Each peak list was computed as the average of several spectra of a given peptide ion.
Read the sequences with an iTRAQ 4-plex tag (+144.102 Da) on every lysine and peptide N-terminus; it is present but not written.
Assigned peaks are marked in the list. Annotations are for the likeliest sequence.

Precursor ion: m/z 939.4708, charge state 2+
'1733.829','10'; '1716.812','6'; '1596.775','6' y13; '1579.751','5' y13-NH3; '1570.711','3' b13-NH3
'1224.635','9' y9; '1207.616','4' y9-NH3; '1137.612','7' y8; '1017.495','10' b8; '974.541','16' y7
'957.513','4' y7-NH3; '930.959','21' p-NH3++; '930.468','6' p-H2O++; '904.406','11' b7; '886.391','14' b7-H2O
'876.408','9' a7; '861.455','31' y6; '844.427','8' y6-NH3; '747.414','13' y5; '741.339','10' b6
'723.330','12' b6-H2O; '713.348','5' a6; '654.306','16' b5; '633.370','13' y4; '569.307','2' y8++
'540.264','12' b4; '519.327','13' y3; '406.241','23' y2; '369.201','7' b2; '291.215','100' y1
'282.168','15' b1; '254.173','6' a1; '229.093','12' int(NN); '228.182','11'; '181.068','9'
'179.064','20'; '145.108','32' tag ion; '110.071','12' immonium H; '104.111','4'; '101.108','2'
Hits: {"HSGNNSYINNNLDK": 0.99}
Share of listed intensity explained: 88% | Backbone bonds with an ion: 12 of 13

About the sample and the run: The sample is from Plasmodium falciparum. Peptide fragmentation: HCD.